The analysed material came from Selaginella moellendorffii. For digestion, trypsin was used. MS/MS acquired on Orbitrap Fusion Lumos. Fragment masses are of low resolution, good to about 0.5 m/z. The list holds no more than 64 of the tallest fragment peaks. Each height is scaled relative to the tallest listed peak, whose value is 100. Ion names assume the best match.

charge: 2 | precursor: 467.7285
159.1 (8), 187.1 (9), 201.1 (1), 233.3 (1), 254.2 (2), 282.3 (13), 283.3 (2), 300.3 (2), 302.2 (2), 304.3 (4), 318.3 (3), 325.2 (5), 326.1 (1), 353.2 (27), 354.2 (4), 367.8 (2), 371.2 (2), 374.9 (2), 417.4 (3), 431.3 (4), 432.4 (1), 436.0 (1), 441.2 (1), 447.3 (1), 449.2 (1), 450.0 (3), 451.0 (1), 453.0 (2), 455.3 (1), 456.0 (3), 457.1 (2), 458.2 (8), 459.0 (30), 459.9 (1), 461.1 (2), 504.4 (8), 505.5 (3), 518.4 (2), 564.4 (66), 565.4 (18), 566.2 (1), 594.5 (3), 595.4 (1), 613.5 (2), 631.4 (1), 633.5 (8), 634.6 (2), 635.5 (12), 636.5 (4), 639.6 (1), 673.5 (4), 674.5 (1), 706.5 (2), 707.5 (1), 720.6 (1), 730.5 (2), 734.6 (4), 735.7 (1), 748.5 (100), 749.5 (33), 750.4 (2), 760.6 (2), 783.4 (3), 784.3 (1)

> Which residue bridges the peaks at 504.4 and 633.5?
Spacing 129.1 -> glutamate (E), residue mass 129.0.

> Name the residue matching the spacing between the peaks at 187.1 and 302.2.
Between the peaks lies a gap of 115.1, matching aspartate (D), for which the residue mass is 115.0.

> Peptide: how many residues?
The peptide is 8 residues long.

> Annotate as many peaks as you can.
y2 at 304.3; y3 at 417.4; y4 at 504.4; y5 at 633.5; y6 at 748.5; b2 at 187.1; b3 at 302.2; b4 at 431.3; p-H2O++ at 459.0; b4 M+1 at 432.4; y4 M+1 at 505.5; y5 M+1 at 634.6; y6 M+1 at 749.5

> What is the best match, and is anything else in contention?
1) SVDESLER (99%)

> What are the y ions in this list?
y2, y3, y4, y5 and y6.

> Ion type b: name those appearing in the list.
b2, b3 and b4.

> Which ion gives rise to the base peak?
mz=748.5; ion=y6; description=the last 6 residues (DESLER), charge 1+